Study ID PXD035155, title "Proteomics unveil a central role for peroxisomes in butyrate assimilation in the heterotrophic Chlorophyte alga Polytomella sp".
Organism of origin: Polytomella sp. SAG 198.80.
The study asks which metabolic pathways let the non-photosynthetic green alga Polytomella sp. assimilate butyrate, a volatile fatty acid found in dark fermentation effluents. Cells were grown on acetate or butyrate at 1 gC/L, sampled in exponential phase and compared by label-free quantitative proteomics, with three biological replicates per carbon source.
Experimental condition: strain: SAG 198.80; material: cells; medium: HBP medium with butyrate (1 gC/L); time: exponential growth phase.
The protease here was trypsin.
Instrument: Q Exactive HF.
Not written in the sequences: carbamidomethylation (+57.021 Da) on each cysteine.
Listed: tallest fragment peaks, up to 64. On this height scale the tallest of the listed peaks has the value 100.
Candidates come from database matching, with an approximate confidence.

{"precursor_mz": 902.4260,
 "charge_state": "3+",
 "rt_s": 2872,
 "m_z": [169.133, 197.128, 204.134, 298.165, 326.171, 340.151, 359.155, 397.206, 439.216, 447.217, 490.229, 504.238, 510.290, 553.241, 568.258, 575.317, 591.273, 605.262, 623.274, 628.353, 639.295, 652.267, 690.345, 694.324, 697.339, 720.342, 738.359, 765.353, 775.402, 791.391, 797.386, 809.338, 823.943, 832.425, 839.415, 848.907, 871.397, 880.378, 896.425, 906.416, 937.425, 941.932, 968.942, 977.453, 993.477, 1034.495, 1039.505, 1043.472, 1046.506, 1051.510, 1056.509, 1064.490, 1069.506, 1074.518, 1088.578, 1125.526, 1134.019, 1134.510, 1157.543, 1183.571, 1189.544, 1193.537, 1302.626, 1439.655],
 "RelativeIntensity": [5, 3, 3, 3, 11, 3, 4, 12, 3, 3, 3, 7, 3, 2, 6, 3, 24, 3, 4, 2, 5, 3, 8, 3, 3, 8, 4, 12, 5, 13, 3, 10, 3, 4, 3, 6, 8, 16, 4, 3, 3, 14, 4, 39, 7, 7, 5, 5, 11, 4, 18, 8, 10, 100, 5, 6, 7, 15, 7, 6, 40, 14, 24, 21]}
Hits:
1. (+42.01)-AEPVEAIAGEEQHIDPWTVSGGADGK | high, 99%
PTMs: acetylation on the N-terminus | Calculated mass: 2704.2617 Da | Intensity explained: 67% | Bond coverage: 17 of 25 | Measured neutral mass: 2704.256 Da | Order not shown by the fragments: A1-P3, I7-A8, G9-E10, E11-Q12, G22-D24, G25-K26
Identified fragments:
169.133 → int PV-CO
197.128 → int PV
204.134 → y2
326.171 → int EPV
340.151 → b3
397.206 → int PVEA
439.216 → b4
447.217 → y5
504.238 → y6
510.290 → int PVEAI
568.258 → b5
591.273 → y7
639.295 → b6
690.345 → y8
720.342 → y14(2+)
791.391 → y9
848.907 → y16(2+)
896.425 → precursor-H2O(3+)
941.932 → y18(2+)
968.942 → y19-NH3(2+)
977.453 → y10
1056.509 → y11-H2O
1069.506 → y21(2+)
1074.518 → y11
1125.526 → y22-NH3(2+)
1134.019 → y22(2+)
1134.510 → y22(2+) isotope
1183.571 → y23(2+)
1189.544 → y12
1302.626 → y13